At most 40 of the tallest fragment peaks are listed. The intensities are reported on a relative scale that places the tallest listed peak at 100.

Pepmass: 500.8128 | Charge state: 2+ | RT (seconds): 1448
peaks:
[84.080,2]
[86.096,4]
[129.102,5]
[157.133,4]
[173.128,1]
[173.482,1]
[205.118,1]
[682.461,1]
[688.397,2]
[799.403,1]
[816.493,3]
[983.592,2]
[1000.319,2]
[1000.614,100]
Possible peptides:
- ALKKQINSV (very likely, 90%)
Modifications: none
Elemental formula: C44H81N13O13
Calculated monoisotopic mass: 999.6077 Da
Intensity explained: 90%
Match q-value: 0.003
Protein match: R3H domain-containing protein 1 (R3HDM1, Q15032)
Location: 1068-1076
Labelled peaks: imm. K-17 84.080, imm. L/I 86.096, a2 157.133, y2 205.118, b6 682.461, y6 688.397, y7 816.493, prec 1000.614

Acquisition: The sample under study is from Homo sapiens. Conditions of this sample: run type: fraction series; strain: SK-N-MC expressing HLA-A*02:01; material: cells; health: Ewing sarcoma; treatment: untreated; extract: HLA class I peptides (bb7.2 immunoprecipitation); fraction: 1. Proteolytic digestion was not part of the sample preparation. What were the spectra measured on? Orbitrap Fusion.